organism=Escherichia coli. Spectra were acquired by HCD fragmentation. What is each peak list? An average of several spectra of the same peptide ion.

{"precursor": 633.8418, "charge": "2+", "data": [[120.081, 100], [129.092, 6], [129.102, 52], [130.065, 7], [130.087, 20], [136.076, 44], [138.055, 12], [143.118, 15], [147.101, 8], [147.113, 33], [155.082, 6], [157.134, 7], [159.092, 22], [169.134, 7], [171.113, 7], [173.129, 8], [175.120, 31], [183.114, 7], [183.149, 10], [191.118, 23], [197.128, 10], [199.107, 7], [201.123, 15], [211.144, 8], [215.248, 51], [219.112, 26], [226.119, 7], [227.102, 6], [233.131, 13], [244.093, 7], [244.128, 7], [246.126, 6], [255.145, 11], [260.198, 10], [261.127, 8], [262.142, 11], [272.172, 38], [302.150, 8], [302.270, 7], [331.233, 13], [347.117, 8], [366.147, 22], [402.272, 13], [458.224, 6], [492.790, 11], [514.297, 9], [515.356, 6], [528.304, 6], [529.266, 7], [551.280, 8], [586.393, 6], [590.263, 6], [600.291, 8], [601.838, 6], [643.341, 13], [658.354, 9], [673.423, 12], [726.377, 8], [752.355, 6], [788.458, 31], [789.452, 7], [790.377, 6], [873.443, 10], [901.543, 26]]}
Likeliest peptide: FAM[Oxidation]LDSAIAALK
Estimated probability: 99%
Modified residues: oxidation on M3
Formula: C57H95N13O17S
Protein match: Flagellar hook-associated protein 3 (flgL, P29744)
Location: 201-212
Protein's organism: Escherichia coli
Residues whose order the peaks leave open: F1-A2
Peak identities:
120.081,imm. F
129.102,y1-H2O+
130.087,y1-NH3+
147.113,y1+
191.118,a2+
219.112,b2+
260.198,y2+
302.150,b3-CH4SO+
331.233,y3+
366.147,b3+
402.272,y4+
515.356,y5+
586.393,y6+
601.838,parent-CH4SO++
673.423,y7+
788.458,y8+
789.452,y8+ isotope
901.543,y9+